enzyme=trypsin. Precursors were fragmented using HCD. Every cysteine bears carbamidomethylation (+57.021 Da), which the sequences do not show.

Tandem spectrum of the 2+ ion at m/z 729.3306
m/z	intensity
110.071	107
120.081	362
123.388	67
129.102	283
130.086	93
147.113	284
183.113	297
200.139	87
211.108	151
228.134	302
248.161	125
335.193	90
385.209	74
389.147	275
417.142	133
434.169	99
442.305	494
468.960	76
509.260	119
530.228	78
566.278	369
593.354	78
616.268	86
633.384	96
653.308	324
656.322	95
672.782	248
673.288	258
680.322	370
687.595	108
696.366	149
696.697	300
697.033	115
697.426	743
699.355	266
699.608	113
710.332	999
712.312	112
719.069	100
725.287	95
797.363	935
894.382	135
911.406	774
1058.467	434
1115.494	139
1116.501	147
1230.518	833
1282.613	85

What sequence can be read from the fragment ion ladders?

Neutral precursor mass: 1456.647 Da, from m/z 729.3306 at charge 2+.

For the y series, read from the C-terminus and start from water plus a proton (19.018):
y1 147.113: +128.095 = K
y2 248.161: +101.048 = T
y3 335.193: +87.032 = S
y5 509.260: +174.067 = a mass that would fit S + S
y6 566.278: +57.018 = G
y7 653.308: +87.030 = S
y8 710.332: +57.024 = G
y9 797.363: +87.031 = S
y10 911.406: +114.043 = N
y11 1058.467: +147.061 = F
y12 1115.494: +57.027 = G
y13 1230.518: +115.024 = a mass that would fit D
Interval from the last y ion to the full peptide (MH+): 227.14 = perhaps A + R, or L/I + N, or Q + V (order unknown)

Reading, N- to C-terminus: <gap 227.14><gap 115.024>GFNSGSG<gap 174.067>STK (unresolved stretches are given as masses).

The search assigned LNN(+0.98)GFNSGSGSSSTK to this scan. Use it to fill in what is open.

227.14: LN, 227.127 by calculation
115.024: N(+0.98), 115.027 by calculation
174.067: SS, 174.064 by calculation
Calculated mass 1456.643 Da; observed 1456.647 Da.

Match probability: 99%
Peak assignments: y1 (147.113) | y2 (248.161) | y3 (335.193) | y5 (509.260) | y6 (566.278) | y7 (653.308) | y8 (710.332) | y9 (797.363) | y10 (911.406) | y11 (1058.467) | y12 (1115.494) | y13 (1230.518) | y14++ (672.782) | b2 (228.134) | y1-H2O (129.102) | y1-NH3 (130.086) | y10-NH3 (894.382) | b2-NH3 (211.108) | b5-NH3 (530.228) | a2 (200.139) | int. NN(+0.98)GF (434.169) | imm(F) (120.081) | y14++ isotope (673.288) | y12 isotope (1116.501)